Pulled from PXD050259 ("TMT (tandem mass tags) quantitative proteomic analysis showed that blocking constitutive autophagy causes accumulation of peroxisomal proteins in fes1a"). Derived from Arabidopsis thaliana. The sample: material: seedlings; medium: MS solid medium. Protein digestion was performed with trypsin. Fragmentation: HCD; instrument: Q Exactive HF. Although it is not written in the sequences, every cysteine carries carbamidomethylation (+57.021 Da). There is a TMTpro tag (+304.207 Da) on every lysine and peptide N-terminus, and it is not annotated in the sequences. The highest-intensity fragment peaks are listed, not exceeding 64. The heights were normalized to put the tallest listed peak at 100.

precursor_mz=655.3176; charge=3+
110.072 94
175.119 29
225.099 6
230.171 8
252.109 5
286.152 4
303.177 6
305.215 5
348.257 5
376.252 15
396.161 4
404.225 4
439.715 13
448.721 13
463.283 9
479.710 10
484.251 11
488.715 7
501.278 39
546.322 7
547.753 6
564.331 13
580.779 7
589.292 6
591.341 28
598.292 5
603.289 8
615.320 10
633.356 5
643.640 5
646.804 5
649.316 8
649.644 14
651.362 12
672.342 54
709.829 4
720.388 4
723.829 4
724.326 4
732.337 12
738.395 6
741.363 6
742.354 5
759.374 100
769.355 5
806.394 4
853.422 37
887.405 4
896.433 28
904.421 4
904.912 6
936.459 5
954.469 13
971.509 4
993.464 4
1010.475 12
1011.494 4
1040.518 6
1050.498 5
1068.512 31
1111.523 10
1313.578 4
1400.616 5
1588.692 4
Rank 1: ASTSSDTNHSGNPTQR
Chance of being right: 99%
Alternative assignments: none close
Precursor error: -0.3 ppm
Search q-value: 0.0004
Precursor neutral mass: 1962.931 Da
Residues whose order the peaks leave open: none
Assignments: H immonium (110.07) | y1 (175.12) | HS internal (225.10) | NH internal (252.11) | y2-NH3 (286.15) | y2 (303.18) | intact tag (305.22) | a1 (348.26) | b1 (376.25) | NHSG internal (396.16) | y3 (404.23) | y8-H2O²⁺ (439.72) | y8²⁺ (448.72) | b2 (463.28) | y4-NH3 (484.25) | y4 (501.28) | b3-H2O (546.32) | y10-NH3²⁺ (547.75) | b3 (564.33) | y5-NH3 (598.29) | b9²⁺ (603.29) | y5 (615.32) | b4-H2O (633.36) | b10²⁺ (646.80) | p-H2O³⁺ (649.32) | p-NH3³⁺ (649.64) | b4 (651.36) | y6 (672.34) | b5-H2O (720.39) | b12-NH3²⁺ (723.83) | b12-NH3²⁺+i (724.33) | b12²⁺ (732.34) | b5 (738.40) | y7-H2O (741.36) | y7-NH3 (742.35) | y7 (759.37) | b6 (853.42) | y8 (896.43) | b7-H2O (936.46) | b7 (954.47) | y9 (1010.48) | a8 (1040.52) | b8-H2O (1050.50) | b8 (1068.51) | y10 (1111.52) | y12 (1313.58) | y13 (1400.62) | y15 (1588.69)